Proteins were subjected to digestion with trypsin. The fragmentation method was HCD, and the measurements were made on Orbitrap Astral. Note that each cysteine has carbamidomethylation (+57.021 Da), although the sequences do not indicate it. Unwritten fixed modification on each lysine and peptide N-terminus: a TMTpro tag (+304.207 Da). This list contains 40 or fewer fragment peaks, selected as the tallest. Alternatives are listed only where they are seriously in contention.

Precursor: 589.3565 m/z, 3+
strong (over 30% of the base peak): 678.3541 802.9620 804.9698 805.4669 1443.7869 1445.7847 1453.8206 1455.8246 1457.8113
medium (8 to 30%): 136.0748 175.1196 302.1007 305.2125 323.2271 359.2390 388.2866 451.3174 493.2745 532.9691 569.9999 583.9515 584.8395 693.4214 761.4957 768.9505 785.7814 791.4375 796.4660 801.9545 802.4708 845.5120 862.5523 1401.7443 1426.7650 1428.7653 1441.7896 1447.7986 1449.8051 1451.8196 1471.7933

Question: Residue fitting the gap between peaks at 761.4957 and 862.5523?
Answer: The interval measures 101.0566 and matches threonine (T), residue mass 101.0477.

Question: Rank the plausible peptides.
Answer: GMANLLTGPKR
Match probability: 99%
Also possible: none found

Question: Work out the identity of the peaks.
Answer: 175.1196 y1, 761.4957 y4, 862.5523 y5, 493.2745 b2, 678.3541 b4, 791.4375 b5, 796.4660 b10^2+, 845.5120 y5-NH3, 305.2125 whole tag

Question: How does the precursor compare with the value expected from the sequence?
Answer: The m/z should be 589.3583 in theory, so the error is -3.0 ppm.

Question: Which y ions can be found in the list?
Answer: y1, y4 and y5.

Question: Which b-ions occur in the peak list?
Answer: b2, b4, b5 and b10.